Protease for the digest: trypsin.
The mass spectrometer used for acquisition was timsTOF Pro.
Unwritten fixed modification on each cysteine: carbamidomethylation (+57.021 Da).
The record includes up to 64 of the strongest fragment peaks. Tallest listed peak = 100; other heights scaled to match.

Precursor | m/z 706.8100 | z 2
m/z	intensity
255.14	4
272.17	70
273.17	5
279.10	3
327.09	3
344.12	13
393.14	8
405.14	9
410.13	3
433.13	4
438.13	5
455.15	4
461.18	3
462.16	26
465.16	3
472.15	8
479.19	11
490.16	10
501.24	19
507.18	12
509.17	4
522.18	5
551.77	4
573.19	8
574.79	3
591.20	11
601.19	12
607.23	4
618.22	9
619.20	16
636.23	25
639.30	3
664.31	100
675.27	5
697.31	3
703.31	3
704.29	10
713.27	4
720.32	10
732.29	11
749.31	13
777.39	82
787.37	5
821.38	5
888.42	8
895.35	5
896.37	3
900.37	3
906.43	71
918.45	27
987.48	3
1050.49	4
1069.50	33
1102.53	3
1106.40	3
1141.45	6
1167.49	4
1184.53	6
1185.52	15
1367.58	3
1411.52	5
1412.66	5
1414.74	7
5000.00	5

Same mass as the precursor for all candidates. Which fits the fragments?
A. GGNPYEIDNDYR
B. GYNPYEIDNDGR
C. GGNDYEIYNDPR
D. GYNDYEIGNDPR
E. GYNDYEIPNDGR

Candidate C: GGNDYEIYNDPR. Matched b and y ions: 1 for A, 0 for B, 12 for C, 3 for D and 0 for E.

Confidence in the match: 99%
Interpreted peaks: y2-NH3 = 255.14, y2 = 272.17, b4-NH3 = 327.09, b4 = 344.12, internal NDY = 393.14, a5 = 479.19, b5-NH3 = 490.16, y4 = 501.24, b5 = 507.18, b6-H2O = 618.22, b6-NH3 = 619.20, b6 = 636.23, y5 = 664.31, b7-NH3 = 732.29, b7 = 749.31, y6 = 777.39, y7-H2O = 888.42, b8-NH3 = 895.35, y7 = 906.43, y8 = 1069.50, b10 = 1141.45, y9-NH3 = 1167.49, y9 = 1184.53